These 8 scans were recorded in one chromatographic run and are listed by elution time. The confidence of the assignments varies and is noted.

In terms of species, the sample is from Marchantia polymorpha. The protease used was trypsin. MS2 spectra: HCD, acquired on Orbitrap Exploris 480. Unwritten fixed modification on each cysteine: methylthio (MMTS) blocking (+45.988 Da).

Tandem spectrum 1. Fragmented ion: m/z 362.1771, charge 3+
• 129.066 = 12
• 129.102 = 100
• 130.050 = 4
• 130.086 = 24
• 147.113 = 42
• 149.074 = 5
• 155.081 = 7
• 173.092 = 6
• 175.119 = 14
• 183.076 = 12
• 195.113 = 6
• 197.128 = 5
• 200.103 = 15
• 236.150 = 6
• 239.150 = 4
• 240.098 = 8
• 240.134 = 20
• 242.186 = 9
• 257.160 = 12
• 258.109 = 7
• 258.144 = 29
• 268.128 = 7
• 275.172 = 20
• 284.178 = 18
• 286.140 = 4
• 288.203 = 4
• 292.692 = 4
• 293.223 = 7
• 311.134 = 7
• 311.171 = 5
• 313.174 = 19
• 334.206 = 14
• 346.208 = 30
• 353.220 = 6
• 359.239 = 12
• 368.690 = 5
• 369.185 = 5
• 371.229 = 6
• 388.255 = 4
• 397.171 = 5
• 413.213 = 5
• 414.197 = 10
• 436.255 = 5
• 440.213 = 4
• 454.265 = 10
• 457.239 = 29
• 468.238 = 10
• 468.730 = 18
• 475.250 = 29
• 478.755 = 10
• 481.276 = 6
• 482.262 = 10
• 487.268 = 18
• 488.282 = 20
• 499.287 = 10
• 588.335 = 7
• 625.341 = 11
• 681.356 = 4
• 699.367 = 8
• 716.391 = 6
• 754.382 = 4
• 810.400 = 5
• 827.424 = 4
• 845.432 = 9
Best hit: MQAEHEALR
Estimated confidence: 99%
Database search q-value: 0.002
Assigned peaks: 488.282 is y4; 313.174 is y5++; 468.730 is y8-NH3++; 175.119 is y1; 359.239 is y3; 625.341 is y5; 468.238 is y8-H2O++; 368.690 is y6-H2O++; 369.185 is y6-NH3++; 413.213 is y7++; 288.203 is y2; 754.382 is y6

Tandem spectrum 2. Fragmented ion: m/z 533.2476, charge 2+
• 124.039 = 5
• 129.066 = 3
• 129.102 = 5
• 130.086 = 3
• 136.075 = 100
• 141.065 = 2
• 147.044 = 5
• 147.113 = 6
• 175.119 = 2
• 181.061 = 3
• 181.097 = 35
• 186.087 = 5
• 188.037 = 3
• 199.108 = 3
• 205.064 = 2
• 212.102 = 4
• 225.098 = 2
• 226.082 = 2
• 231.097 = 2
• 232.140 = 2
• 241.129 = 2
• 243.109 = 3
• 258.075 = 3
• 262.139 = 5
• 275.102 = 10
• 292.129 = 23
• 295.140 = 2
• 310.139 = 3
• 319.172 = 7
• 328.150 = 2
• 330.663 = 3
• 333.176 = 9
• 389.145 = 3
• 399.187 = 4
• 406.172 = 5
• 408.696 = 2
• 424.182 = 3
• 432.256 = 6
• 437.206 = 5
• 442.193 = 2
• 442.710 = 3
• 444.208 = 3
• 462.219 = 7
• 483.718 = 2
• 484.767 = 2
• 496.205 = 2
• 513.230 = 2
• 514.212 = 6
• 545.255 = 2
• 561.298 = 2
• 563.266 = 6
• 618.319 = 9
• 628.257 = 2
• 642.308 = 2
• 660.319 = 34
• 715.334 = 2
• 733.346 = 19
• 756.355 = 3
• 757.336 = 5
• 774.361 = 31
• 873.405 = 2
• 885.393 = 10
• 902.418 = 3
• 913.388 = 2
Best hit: YQNPTEADK
Estimated confidence: 99%
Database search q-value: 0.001
Assigned peaks: 136.075 is immonium Y; 181.097 is internal-PT-H2O; 660.319 is y6; 774.361 is y7; 292.129 is b2; 275.102 is b2-NH3; 885.393 is y8-NH3; 333.176 is y3; 462.219 is y4; 563.266 is y5; 514.212 is internal-PTEAD; 147.113 is y1; 406.172 is b3; 129.102 is y1-H2O; 262.139 is y2; 757.336 is y7-NH3; 399.187 is internal-PTEA; 212.102 is internal-NP; 330.663 is y6++; 243.109 is internal-QN; 442.710 is y8-H2O++; 444.208 is y4-H2O; 199.108 is internal-PT; 902.418 is y8; 389.145 is b3-NH3; 130.086 is y1-NH3; 310.139 is internal-PTE-H2O; 756.355 is y7-H2O; 642.308 is y6-H2O; 328.150 is internal-PTE; 442.193 is internal-NPTE; 231.097 is internal-TE; 545.255 is y5-H2O

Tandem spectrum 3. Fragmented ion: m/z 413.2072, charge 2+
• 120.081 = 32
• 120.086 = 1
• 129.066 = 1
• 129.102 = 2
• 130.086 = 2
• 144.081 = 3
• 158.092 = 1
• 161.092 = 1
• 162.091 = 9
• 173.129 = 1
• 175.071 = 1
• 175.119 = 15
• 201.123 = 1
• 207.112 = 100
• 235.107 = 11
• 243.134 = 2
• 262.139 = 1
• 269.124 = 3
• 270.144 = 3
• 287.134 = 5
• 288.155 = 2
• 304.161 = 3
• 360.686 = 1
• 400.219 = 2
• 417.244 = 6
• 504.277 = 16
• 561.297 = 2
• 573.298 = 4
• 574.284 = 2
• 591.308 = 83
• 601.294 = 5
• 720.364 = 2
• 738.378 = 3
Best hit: SFSSIER
Estimated confidence: 99%
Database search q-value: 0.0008
Protein match: Uncharacterized protein (MARPO_0082s0032, A0A2R6WK22)
Taxon: Marchantia polymorpha
Assigned peaks: 207.112 is a2; 591.308 is y5; 120.081 is immonium F; 504.277 is y4; 175.119 is y1; 235.107 is b2; 417.244 is y3; 287.134 is y2-NH3; 573.298 is y5-H2O; 270.144 is internal-SSI-H2O; 304.161 is y2; 738.378 is y6; 574.284 is y5-NH3; 400.219 is y3-NH3; 720.364 is y6-H2O; 243.134 is internal-IE; 288.155 is internal-SSI; 158.092 is y1-NH3; 201.123 is internal-SI; 175.071 is internal-SS; 173.129 is internal-SI-CO; 360.686 is y6-H2O++

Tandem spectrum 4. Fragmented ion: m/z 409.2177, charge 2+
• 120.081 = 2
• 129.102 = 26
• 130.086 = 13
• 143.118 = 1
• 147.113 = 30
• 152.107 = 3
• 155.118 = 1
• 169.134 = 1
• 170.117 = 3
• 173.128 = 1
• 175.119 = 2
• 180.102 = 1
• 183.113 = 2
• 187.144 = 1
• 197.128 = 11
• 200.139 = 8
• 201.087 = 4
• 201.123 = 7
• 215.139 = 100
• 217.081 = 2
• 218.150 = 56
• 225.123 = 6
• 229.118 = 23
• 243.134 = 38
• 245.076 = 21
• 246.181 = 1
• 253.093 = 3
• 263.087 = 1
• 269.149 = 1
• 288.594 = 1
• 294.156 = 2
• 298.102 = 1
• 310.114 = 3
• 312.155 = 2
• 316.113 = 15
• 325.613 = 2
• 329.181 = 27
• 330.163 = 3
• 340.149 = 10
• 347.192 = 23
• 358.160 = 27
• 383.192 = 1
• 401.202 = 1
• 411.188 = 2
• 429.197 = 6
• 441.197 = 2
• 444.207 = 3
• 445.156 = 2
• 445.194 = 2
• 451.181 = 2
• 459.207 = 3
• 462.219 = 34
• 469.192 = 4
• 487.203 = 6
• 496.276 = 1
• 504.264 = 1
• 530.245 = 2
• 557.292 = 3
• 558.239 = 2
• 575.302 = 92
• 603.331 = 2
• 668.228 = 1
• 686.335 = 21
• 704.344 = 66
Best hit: LELDEAK
Estimated confidence: 99%
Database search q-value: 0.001
Assigned peaks: 215.139 is a2; 575.302 is y5; 704.344 is y6; 218.150 is y2; 243.134 is b2; 462.219 is y4; 147.113 is y1; 358.160 is internal-ELD; 329.181 is y3-H2O; 129.102 is y1-H2O; 347.192 is y3; 229.118 is internal-LD; 245.076 is internal-DE; 686.335 is y6-H2O; 316.113 is internal-DEA; 130.086 is y1-NH3; 340.149 is internal-ELD-H2O; 200.139 is y2-H2O; 201.123 is y2-NH3; 429.197 is internal-LDEA; 225.123 is b2-H2O; 487.203 is internal-ELDE; 201.087 is internal-EA; 557.292 is y5-H2O; 444.207 is y4-H2O; 330.163 is y3-NH3; 445.194 is y4-NH3; 217.081 is internal-DE-CO; 298.102 is internal-DEA-H2O

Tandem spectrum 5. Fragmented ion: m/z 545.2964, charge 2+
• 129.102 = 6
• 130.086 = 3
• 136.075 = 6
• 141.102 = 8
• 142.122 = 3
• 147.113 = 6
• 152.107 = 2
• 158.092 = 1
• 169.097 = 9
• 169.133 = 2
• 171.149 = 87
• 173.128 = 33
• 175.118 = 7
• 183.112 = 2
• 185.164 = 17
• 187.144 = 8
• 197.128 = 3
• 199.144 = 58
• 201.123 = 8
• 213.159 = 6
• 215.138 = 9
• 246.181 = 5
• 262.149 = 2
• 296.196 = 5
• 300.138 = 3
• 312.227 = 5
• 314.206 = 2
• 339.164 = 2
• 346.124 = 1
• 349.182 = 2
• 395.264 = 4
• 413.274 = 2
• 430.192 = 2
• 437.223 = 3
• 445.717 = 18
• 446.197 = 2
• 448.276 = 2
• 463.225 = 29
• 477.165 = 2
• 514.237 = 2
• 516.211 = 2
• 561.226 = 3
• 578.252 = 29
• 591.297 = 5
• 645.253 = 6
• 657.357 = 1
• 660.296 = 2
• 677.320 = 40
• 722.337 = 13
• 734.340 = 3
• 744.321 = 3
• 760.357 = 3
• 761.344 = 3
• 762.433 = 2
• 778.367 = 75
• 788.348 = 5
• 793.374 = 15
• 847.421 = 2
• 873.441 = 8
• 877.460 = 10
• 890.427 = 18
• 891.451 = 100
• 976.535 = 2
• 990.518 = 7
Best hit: VVLTVDNSSR
Estimated confidence: 99%
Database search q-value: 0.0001
Assigned peaks: 891.451 is y8; 171.149 is a2; 778.367 is y7; 199.144 is b2; 677.320 is y6; 173.128 is internal-TV-CO; 578.252 is y5; 463.225 is y4; 185.164 is internal-VL-CO; 215.138 is internal-LT; 187.144 is internal-LT-CO; 873.441 is y8-H2O; 201.123 is internal-TV; 990.518 is y9; 175.118 is y1; 213.159 is internal-VL; 296.196 is internal-VLT-H2O; 312.227 is b3; 395.264 is b4-H2O; 197.128 is internal-LT-H2O; 437.223 is y8-H2O++; 561.226 is y5-NH3; 760.357 is y7-H2O; 761.344 is y7-NH3; 349.182 is y3; 262.149 is y2; 413.274 is b4; 183.112 is internal-TV-H2O; 446.197 is y4-NH3; 430.192 is internal-TVDN; 339.164 is y6++; 660.296 is y6-NH3; 314.206 is internal-VLT; 158.092 is y1-NH3

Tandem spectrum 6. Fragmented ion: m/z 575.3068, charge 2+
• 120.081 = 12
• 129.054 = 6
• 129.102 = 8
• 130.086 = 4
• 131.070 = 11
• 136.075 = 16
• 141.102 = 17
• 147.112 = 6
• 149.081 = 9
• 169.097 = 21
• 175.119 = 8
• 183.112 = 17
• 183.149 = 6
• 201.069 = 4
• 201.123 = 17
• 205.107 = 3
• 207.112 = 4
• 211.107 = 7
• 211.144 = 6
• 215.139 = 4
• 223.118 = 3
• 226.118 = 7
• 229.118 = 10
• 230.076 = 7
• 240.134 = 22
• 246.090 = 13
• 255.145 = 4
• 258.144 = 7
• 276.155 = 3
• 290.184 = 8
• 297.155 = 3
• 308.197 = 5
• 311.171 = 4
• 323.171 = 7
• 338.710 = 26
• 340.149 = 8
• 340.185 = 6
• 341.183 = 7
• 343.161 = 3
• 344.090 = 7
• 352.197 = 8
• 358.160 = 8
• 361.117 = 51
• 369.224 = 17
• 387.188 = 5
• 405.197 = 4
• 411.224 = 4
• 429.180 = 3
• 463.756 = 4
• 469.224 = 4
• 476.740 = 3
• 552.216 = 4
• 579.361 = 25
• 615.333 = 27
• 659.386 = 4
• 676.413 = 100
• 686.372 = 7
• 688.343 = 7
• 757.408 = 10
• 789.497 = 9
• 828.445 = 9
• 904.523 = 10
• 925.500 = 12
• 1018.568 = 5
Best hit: MNDLPPLPPR
Estimated confidence: 99%
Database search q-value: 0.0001
Protein match: Mechanosensitive ion channel MscS domain-containing protein (AXG93_1774s1370, A0A176W1U8)
Taxon: Marchantia polymorpha
Assigned peaks: 676.413 is y6; 361.117 is b3; 338.710 is y6++; 579.361 is y5; 369.224 is y3; 246.090 is b2; 904.523 is y8; 789.497 is y7; 175.119 is y1; 290.184 is y5++; 352.197 is y3-NH3; 344.090 is b3-NH3; 230.076 is internal-ND; 211.144 is internal-LP; 183.149 is internal-LP-CO; 308.197 is internal-LPP; 1018.568 is y9; 659.386 is y6-NH3; 255.145 is y2-NH3; 343.161 is internal-NDL
Likely interfering peptide: EVEVPAATPAAAPLEEK (3+, m/z 574.64): 147.112 is y1; 229.118 is b2; 276.155 is y2; 358.160 is b3; 405.197 is y3; 615.333 is y5; 686.372 is y6; 757.408 is y7; 828.445 is y8; 925.500 is y9

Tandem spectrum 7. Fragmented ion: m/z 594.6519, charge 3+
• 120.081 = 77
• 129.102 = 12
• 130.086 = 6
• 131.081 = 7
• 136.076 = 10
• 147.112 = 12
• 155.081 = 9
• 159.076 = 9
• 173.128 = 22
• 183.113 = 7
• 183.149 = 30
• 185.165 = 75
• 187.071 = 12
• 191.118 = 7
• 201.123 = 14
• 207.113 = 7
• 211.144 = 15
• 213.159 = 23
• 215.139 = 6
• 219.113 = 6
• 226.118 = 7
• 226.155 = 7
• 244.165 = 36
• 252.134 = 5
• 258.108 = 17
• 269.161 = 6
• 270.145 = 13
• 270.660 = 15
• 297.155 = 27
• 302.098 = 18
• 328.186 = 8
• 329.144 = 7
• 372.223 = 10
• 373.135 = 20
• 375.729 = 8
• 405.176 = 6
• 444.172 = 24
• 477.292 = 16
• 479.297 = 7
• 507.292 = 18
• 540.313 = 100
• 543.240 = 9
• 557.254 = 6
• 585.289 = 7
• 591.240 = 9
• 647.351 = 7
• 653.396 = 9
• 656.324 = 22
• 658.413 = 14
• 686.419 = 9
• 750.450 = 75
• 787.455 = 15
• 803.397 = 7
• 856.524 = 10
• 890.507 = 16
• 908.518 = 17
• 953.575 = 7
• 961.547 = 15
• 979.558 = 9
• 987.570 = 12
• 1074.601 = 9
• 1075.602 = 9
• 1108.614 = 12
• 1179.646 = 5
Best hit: IVDADAAFAGTPLPAGAPK
Estimated confidence: 99%
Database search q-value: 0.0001
Assigned peaks: 540.313 is y6; 120.081 is immonium F; 750.450 is y8; 185.165 is a2; 244.165 is y2; 183.149 is internal-PL-CO; 297.155 is internal-PAGA; 213.159 is b2; 656.324 is b7; 373.135 is internal-DADA; 507.292 is internal-PLPAGA; 302.098 is internal-DAD; 908.518 is y10; 258.108 is internal-ADA; 890.507 is y10-H2O; 961.547 is y11-H2O; 270.660 is y6++; 211.144 is internal-PL; 1108.614 is y12-H2O; 129.102 is y1-H2O; 147.112 is y1; 187.071 is internal-DA; 372.223 is y4; 159.076 is internal-GT; 653.396 is y7; 979.558 is y11; 328.186 is b3; 375.729 is y8++; 226.118 is internal-PAG; 131.081 is internal-GT-CO; 226.155 is y2-H2O; 585.289 is b6; 803.397 is b8; 191.118 is internal-AF-CO; 329.144 is internal-ADAA; 219.113 is internal-AF; 130.086 is y1-NH3; 405.176 is internal-DAAF; 1179.646 is y13-H2O
Likely interfering peptide: LSSLEGIEVLK (2+, m/z 594.35): 201.123 is b2; 658.413 is y6; 787.455 is y7; 987.570 is y9; 1074.601 is y10

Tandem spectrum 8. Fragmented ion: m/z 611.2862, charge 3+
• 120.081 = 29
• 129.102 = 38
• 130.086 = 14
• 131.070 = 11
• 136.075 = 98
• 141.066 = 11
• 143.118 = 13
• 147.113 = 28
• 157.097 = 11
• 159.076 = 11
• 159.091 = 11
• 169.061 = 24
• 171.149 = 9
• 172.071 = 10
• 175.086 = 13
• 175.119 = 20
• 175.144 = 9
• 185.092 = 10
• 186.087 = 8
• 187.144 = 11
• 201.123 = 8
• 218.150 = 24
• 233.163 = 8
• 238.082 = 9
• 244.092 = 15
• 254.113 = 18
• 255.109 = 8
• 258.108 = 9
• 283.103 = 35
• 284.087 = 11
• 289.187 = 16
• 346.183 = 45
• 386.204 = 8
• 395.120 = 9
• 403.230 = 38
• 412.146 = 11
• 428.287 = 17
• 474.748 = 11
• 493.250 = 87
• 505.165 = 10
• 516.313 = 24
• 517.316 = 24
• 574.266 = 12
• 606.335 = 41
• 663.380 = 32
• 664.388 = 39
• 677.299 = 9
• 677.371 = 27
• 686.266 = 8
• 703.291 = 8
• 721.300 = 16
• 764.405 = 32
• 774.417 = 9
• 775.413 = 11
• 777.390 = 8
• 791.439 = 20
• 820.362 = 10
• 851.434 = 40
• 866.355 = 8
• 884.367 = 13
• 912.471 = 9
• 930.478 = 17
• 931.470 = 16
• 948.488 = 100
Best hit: LGMGTNM(ox)YPSSALFGNR
Estimated confidence: 75%
Alternatives: LGM(ox)GTNMYPSSALFGNR, probability 25%
Assigned peaks for the first candidate: 948.488 is y9; 136.075 is immonium Y; 493.250 is y4; 346.183 is y3; 606.335 is y5; 851.434 is y8; 764.405 is y7; 120.081 is immonium F; 677.371 is y6; 175.119 is y1; 930.478 is y9-H2O; 721.300 is b7; 931.470 is y9-NH3; 884.367 is b8; 143.118 is a2; 574.266 is b6; 474.748 is y9++; 159.076 is internal-GT; 157.097 is internal-PS-CO; 141.066 is internal-GT-H2O; 820.362 is b8-CH4SO; 185.092 is internal-PS; 172.071 is internal-GN; 703.291 is b7-H2O; 866.355 is b8-H2O